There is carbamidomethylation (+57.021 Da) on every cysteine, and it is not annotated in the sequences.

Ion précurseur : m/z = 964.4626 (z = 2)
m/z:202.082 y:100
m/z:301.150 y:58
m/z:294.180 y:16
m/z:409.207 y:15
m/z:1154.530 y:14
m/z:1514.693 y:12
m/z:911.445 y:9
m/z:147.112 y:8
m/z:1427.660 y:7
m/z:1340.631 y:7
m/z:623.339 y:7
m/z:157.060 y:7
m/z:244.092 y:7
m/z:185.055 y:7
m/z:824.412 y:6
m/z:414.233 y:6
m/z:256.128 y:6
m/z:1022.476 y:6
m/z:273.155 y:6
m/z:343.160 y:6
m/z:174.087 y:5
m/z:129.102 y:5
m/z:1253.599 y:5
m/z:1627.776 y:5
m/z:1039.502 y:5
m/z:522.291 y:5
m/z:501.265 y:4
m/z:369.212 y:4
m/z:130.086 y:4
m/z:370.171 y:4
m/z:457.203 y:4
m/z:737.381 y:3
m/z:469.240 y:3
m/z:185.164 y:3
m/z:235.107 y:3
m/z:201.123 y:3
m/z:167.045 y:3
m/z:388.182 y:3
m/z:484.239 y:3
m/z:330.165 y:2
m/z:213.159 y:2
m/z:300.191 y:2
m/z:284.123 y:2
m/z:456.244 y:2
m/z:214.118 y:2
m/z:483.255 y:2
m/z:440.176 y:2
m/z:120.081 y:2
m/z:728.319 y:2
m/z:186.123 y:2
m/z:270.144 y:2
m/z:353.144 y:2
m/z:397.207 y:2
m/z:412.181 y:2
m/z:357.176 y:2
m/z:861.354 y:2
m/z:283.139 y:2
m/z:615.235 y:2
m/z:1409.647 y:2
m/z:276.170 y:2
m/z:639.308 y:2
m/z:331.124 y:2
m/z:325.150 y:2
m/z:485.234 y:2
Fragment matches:
202.082 b2
301.150 b3
294.180 y2
409.207 y3
1154.530 y10
1514.693 y14
911.445 y8
147.112 y1
1427.660 y13
1340.631 y12
623.339 y5
244.092 internal DQ
185.055 b2-NH3
824.412 y7
414.233 b4
1022.476 y9-NH3
273.155 a3
343.160 internal VDQ
174.087 a2
129.102 y1-H2O
1253.599 y11
1627.776 y15
1039.502 y9
522.291 y4
501.265 b5
130.086 y1-NH3
737.381 y6
185.164 internal VL-CO
201.123 internal LS
484.239 b5-NH3
330.165 internal TID
213.159 internal VL
300.191 internal VLS
284.123 b3-NH3
214.118 internal NV
483.255 b5-H2O
120.081 immonium F
186.123 internal NV-CO
397.207 b4-NH3
283.139 b3-H2O
1409.647 y13-H2O
276.170 y2-H2O
331.124 internal DQS
Candidate peptides: {"SNVLSSSVDQSSNTIDFK": 0.99}
PTMs: none
Explained intensity: 87%
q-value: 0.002
Measured neutral mass: 1926.911 Da
Order not shown by the fragments: S1-N2

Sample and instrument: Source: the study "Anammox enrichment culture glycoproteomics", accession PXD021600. Organisms in this study: Candidatus Kuenenia stuttgartensis and Candidatus Brocadia sapporoensis. Experimental condition: material: enrichment culture biomass. Protein cleavage by trypsin. For these measurements the instrument was Q Exactive and fragmentation was done by HCD.